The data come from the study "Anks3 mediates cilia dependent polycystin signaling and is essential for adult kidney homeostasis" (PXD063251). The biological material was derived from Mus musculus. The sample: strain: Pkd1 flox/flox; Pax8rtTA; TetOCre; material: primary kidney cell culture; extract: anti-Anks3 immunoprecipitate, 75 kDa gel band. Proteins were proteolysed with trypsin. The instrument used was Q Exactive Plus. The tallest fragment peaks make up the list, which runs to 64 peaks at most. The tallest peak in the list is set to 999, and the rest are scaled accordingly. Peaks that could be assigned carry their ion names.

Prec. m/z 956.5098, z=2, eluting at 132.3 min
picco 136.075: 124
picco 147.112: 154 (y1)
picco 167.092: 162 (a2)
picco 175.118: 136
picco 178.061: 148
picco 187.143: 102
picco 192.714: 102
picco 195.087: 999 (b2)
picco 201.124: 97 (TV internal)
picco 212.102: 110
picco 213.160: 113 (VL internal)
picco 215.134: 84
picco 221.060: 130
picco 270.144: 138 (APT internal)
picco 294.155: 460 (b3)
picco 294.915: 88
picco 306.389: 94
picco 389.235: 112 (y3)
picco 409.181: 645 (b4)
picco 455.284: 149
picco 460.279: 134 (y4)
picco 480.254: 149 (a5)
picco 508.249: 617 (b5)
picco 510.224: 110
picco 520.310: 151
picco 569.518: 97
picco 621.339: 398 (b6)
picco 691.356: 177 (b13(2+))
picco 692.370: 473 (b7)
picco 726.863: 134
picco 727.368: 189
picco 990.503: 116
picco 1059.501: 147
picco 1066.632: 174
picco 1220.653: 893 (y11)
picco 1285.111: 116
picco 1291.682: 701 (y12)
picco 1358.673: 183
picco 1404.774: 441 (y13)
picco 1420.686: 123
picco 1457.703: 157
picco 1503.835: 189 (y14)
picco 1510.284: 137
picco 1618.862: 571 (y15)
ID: GHVDVLAPTVQELAALEK with a sodium ion in place of a proton (+21.982 Da) (unlocalised), probable